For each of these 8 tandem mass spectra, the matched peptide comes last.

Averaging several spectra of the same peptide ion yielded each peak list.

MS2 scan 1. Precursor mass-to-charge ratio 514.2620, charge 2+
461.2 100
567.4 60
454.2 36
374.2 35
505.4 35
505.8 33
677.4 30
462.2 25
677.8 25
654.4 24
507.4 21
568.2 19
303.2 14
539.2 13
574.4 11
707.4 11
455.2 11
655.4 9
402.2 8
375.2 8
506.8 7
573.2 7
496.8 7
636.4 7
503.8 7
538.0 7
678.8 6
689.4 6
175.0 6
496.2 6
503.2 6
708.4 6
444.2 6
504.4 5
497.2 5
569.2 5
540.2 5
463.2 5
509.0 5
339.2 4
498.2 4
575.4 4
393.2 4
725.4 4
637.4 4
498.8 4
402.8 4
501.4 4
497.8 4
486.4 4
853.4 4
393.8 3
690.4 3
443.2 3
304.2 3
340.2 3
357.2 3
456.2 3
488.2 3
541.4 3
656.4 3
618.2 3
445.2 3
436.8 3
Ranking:
- Q[-17.0265]INDLSAQR, 99%
Intensity explained: 58%
Matched peaks:
461.2: y4
567.4: b5
454.2: b4
374.2: y3
505.4: p-H2O²⁺
462.2: y4 13C
654.4: b6
303.2: y2
574.4: y5
707.4: b7-H2O
455.2: b4 13C
655.4: b6 13C
375.2: y3 13C
636.4: b6-H2O
689.4: y6
444.2: y4-NH3
339.2: b3
575.4: y5 13C
725.4: b7
853.4: b8
690.4: y6 13C
443.2: y4-H2O
357.2: y3-NH3

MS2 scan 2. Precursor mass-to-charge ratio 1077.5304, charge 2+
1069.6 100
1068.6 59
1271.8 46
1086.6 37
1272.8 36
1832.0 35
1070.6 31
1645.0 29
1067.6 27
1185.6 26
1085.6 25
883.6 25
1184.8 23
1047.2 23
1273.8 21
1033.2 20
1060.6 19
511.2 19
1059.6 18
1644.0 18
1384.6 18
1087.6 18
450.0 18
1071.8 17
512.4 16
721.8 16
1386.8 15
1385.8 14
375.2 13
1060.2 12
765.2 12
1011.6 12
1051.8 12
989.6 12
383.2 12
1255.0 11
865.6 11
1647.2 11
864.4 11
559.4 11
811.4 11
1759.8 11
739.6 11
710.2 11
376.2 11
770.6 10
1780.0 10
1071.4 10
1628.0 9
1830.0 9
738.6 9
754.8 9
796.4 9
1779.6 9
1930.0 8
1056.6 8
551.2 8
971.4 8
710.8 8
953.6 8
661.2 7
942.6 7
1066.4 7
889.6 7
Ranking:
- KPVADC[+57.0215]VISVPSYFTDAER, 90%
Intensity explained: 47%
Matched peaks:
1069.6: b10
1068.6: p-H2O²⁺
1271.8: y11
1272.8: y11 13C
1070.6: b10 13C
1067.6: y9-H2O
1085.6: y9
883.6: b8
1184.8: y10
511.2: b5
1644.0: y14
1384.6: y12
375.2: y3
1051.8: b10-H2O
865.6: b8-H2O
770.6: b7
1780.0: b16
1830.0: y16
738.6: y6
971.4: y8-NH3
953.6: b9-NH3
942.6: a9

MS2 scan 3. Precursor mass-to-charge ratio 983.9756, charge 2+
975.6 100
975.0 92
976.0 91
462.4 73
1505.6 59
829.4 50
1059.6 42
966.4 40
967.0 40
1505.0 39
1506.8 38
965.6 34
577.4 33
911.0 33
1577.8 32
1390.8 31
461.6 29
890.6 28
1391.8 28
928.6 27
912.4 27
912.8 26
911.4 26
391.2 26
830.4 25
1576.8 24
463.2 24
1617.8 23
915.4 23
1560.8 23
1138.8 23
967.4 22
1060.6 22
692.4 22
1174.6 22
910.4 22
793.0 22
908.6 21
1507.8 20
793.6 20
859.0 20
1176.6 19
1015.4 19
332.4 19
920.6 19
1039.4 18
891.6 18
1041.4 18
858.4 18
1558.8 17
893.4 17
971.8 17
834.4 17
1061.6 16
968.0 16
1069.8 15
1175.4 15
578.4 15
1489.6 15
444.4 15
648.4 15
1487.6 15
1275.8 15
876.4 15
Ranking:
- HLVSNNKDMVHDDAPFK, 99%
Intensity explained: 51%
Matched peaks:
975.0: p-H2O²⁺
462.4: y4
1505.6: b13
829.4: y7
1059.6: y9
577.4: y5
911.0: b16²⁺
1390.8: b12
890.6: b8-H2O
1391.8: b12 13C
928.6: y8
391.2: y3
830.4: y7 13C
1576.8: b14
463.2: y4 13C
1617.8: y14
1138.8: b10
1060.6: y9 13C
692.4: y6
1174.6: y10
908.6: b8
793.6: b7
859.0: y15²⁺
332.4: b3-H2O
1039.4: b9
891.6: b8-H2O 13C
1558.8: b14-H2O
1175.4: y10 13C
578.4: y5 13C
444.4: y4-H2O
648.4: b6-NH3
1275.8: b11

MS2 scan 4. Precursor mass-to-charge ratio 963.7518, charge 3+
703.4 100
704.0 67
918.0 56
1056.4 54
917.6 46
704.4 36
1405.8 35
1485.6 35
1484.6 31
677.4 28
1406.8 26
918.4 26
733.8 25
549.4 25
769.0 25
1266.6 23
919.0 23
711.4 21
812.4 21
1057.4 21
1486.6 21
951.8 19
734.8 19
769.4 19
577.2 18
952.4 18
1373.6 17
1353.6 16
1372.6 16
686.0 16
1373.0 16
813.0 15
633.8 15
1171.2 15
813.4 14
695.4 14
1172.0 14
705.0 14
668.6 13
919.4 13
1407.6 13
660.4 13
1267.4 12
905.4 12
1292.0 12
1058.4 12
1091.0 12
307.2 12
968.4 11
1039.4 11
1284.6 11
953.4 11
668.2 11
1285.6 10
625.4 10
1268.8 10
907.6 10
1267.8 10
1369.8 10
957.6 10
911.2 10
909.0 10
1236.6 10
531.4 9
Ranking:
- EAYM[+15.9949]AENC[+57.0215]APLSMPSSTQDLQELC[+57.0215]K, 90%
Intensity explained: 47%
Matched peaks:
703.4: y12²⁺
1056.4: b9
917.6: y16²⁺
1405.8: y12
1485.6: b13 13C
1484.6: b13
677.4: y5
1406.8: y12 13C
549.4: y4
769.0: y13²⁺
1266.6: b11
711.4: b6
812.4: y14²⁺
1057.4: b9 13C
1353.6: b12
1171.2: b21²⁺
660.4: y5-NH3
1267.4: b11 13C
905.4: y7
1292.0: b23²⁺
307.2: y2
968.4: b8-NH3
1039.4: b9-NH3
531.4: y4-H2O

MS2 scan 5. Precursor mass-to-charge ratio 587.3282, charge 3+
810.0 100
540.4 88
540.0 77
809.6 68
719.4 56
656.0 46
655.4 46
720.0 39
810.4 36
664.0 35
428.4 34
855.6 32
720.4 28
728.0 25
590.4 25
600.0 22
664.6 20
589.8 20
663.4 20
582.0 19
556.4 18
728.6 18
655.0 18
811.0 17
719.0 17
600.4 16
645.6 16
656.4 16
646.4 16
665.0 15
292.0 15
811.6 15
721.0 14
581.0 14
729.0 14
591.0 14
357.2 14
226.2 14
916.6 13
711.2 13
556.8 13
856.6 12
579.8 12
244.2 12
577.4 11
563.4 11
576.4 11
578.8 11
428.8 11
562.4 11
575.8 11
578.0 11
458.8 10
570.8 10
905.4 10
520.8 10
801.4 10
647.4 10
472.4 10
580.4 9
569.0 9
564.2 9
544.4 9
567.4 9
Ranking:
- AAYQQSAGKPLADALKK, 99%
Intensity explained: 28%
Matched peaks:
540.4: y15³⁺
809.6: y15²⁺
664.0: y13²⁺
428.4: y8²⁺
855.6: y8
728.0: y14²⁺
600.0: y12²⁺
556.4: y11²⁺ or y5-H2O
645.6: y6
856.6: y8 13C
562.4: b5
905.4: b9
520.8: y10²⁺
544.4: b5-H2O

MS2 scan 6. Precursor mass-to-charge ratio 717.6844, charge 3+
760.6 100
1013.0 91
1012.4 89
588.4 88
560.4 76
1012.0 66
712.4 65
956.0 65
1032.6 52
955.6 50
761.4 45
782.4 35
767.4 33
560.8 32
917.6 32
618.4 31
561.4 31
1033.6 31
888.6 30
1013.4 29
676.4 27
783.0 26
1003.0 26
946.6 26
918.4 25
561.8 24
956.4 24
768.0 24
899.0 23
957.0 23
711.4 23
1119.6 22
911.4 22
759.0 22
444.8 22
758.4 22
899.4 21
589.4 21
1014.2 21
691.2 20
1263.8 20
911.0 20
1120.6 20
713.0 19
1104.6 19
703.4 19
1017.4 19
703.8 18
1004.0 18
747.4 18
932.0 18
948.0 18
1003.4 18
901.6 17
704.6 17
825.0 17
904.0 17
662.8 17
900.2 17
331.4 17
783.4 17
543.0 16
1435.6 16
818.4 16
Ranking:
- KLNFDEAVDAC[+57.0215]KGDGAEIAK, 99%
Intensity explained: 48%
Matched peaks:
760.6: y8
1012.4: y19²⁺
588.4: y6
560.4: y11²⁺
1032.6: b9
955.6: y18²⁺
761.4: y8 13C
782.4: b14²⁺
767.4: y15²⁺
917.6: b8
618.4: b5
1033.6: b9 13C
888.6: y9
1003.0: b19²⁺ or y19-H2O²⁺
946.6: y18-H2O²⁺
1119.6: y11
911.4: b17²⁺
444.8: y9²⁺
589.4: y6 13C
1263.8: b11
1120.6: y11 13C
747.4: b6
825.0: y16²⁺
331.4: y3
818.4: b7

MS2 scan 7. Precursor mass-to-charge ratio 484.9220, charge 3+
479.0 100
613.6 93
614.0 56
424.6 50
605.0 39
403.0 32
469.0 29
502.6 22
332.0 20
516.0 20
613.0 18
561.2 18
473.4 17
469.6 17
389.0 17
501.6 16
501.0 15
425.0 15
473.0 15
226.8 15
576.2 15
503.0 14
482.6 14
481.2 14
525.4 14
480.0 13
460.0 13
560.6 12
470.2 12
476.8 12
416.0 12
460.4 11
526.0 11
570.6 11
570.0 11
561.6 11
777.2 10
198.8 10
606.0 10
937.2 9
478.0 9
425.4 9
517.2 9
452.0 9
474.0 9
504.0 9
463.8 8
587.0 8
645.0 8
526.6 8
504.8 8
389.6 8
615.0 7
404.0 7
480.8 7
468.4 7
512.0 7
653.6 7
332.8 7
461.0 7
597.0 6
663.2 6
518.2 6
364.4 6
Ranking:
- LISYGAANM[+15.9949]LAGQK, 99%
Intensity explained: 49%
Species: Danio rerio
Matched peaks:
479.0: p-H2O³⁺
613.6: y12²⁺
424.6: y8²⁺
605.0: b6
403.0: y4
469.0: b9²⁺
332.0: y3
516.0: y5 or b5-H2O
561.2: b11²⁺
389.0: y7²⁺
226.8: b2
460.0: y9²⁺ or b9-H2O²⁺
570.0: y11²⁺
777.2: y7
606.0: b6 13C
937.2: b9
587.0: b6-H2O
404.0: y4 13C
653.6: b13²⁺
663.2: y6

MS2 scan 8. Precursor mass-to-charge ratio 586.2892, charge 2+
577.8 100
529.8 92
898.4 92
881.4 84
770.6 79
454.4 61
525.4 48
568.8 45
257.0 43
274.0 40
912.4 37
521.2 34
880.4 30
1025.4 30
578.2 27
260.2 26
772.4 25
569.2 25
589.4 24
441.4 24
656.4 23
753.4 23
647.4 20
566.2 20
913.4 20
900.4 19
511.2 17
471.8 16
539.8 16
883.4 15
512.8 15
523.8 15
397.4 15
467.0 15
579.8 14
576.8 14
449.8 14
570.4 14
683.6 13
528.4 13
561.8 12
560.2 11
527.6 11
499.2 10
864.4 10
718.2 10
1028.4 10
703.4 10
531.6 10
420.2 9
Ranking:
- LC[+57.0215]QNMAGHLK, 99%
Intensity explained: 46%
Species: Danio rerio
Matched peaks:
529.8: y9²⁺
898.4: y8
770.6: y7
454.4: y4
525.4: y5
274.0: b2
912.4: b8
1025.4: b9
260.2: y2
656.4: y6
753.4: y7-NH3
647.4: b5
913.4: b8 13C
397.4: y3
449.8: y8²⁺
499.2: b4-NH3
718.2: b6

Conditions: Species sampled: Danio rerio. Fragmentation was done with CID. The fragment scans are low resolution (about ±0.5 m/z).